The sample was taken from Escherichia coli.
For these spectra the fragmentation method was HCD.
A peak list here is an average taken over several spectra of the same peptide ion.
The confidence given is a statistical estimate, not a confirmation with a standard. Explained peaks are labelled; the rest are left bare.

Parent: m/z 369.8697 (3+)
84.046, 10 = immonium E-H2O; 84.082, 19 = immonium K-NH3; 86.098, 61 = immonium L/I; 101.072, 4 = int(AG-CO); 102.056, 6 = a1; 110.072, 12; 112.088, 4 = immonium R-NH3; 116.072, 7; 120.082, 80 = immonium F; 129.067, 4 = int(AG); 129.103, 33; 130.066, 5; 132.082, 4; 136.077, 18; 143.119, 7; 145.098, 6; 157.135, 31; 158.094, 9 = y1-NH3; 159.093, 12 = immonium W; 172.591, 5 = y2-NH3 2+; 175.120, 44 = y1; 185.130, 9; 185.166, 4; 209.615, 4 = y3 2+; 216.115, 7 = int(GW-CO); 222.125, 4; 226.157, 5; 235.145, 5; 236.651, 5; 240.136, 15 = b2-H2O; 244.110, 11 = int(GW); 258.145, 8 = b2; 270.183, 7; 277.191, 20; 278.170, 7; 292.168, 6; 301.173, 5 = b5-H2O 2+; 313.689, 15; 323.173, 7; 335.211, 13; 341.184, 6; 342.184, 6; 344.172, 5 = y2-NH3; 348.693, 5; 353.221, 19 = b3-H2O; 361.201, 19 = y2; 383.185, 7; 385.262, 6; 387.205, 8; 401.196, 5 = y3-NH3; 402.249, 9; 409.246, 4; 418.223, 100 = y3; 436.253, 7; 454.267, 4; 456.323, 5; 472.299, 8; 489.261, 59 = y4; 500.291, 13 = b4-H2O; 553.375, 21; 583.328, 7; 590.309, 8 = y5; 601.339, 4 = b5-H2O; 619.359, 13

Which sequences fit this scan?
EKLFTAGWR
Assignment confidence: 0.99

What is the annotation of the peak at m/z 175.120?
The peak at m/z 175.120 is assigned to y1, which represents the last residue (R), charge 1+.

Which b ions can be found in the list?
b2.

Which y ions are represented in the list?
y1, y2, y3, y4 and y5.